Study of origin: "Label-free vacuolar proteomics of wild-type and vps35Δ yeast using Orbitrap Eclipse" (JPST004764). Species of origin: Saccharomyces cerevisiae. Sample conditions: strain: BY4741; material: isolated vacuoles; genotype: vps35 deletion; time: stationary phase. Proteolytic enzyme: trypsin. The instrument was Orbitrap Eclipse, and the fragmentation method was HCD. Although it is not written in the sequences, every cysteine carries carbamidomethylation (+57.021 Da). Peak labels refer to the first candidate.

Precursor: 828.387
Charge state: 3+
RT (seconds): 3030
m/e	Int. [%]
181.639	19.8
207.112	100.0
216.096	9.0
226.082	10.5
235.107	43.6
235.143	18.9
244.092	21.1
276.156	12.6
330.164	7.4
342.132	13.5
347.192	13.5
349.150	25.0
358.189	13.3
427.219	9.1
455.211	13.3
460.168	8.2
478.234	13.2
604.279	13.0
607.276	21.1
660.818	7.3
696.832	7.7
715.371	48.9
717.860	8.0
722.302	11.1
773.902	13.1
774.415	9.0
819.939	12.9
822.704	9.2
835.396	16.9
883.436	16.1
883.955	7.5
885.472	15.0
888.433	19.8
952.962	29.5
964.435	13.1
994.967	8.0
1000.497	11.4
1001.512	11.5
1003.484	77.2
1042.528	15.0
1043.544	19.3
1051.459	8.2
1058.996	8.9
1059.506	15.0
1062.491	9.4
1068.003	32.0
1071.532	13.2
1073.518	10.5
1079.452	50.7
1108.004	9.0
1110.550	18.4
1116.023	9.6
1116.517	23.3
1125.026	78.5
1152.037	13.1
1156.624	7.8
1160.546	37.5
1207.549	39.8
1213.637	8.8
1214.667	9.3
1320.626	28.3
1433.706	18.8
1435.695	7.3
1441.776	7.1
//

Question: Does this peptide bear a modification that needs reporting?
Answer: None.

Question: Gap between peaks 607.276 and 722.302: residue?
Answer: Measured gap 115.026 versus residue mass 115.027: a match to aspartate (D).

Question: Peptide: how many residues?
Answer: It contains 21 residues.

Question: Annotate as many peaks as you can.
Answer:
* 276.156 = y2
* 347.192 = y3
* 478.234 = y4
* 607.276 = y5
* 722.302 = y6
* 835.396 = y7
* 964.435 = y8
* 1079.452 = y9
* 1207.549 = y10
* 604.279 = y10^2
* 1320.626 = y11
* 660.818 = y11^2
* 1433.706 = y12
* 773.902 = y13^2
* 888.433 = y15^2
* 952.962 = y16^2
* 1068.003 = y18^2
* 1125.026 = y19^2
* 1160.546 = y20^2
* 235.107 = b2
* 349.150 = b3
* 330.164 = y3-17
* 1058.996 = y18-18^2
* 1059.506 = y18-17^2
* 1116.023 = y19-18^2
* 1116.517 = y19-17^2
* 1152.037 = y20-17^2
* 207.112 = a2
* 822.704 = p-17^3
* 216.096 = NE-28 internal
* 226.082 = NE-18 internal
* 244.092 = NE internal
* 460.168 = TEND internal

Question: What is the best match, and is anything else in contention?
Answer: YANETENDILLKDELDEMAEK
Confidence: 99%

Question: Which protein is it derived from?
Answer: Plasma membrane-associated coenzyme Q6 reductase PGA3 (PGA3, Q12746), residues 213 to 233.

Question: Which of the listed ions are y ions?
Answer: y2, y3, y4, y5, y6, y7, y8, y9, y10, y11, y12, y13, y15, y16, y18, y19 and y20.

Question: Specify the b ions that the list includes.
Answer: b2 and b3.

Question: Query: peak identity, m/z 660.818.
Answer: Assignment for m/z 660.818: y11^2, i.e. the last 11 residues (LKDELDEMAEK), charge 2+.